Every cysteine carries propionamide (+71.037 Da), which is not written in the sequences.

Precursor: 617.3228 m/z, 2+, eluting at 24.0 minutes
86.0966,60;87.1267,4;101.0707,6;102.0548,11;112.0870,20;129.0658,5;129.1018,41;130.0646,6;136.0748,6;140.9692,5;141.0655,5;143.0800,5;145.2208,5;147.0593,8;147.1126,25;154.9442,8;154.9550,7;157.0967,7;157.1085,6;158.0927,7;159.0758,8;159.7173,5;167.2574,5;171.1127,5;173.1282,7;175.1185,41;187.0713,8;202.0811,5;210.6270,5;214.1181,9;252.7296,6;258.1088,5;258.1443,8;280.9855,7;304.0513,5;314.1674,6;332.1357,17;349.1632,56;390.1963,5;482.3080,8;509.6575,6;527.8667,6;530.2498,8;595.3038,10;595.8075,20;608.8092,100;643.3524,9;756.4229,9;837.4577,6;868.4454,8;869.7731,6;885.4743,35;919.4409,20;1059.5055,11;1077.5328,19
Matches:
#1 RGTTVQLECR - very high
Chemical formula: C49H88N18O17S
Calculated mass: 1232.6296 Da
Explained intensity: 59%
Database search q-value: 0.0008
Protein match: Neurofascin (NFASC, O94856)
Protein positions: 535-544
Organism: Homo sapiens
Measured neutral mass: 1232.631 Da
Order not fixed by the main ion series: G2-V5
Fragment ions:
  86.0966 immonium L/I
  101.0707 immonium Q
  102.0548 immonium E
  112.0870 immonium R-NH3
  141.0655 int. GT-H2O
  157.1085 y1-H2O
  158.0927 y1-NH3
  159.0758 int. GT
  175.1185 y1
  258.1443 b5++
  332.1357 y2-NH3
  349.1632 y2
  608.8092 prec-NH3++
  643.3524 b6
  756.4229 b7
  868.4454 b8-NH3
  885.4743 b8
  1059.5055 b9
  1077.5328 y9

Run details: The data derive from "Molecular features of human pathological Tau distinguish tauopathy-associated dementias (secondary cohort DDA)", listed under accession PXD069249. organism=Homo sapiens. Conditions of this sample: material: brain tissue, Brodmann area 39; extract: sarkosyl-insoluble fraction; clinical group: corticobasal degeneration. Digestion enzyme: trypsin. Which instrument and fragmentation? Q Exactive HF and HCD.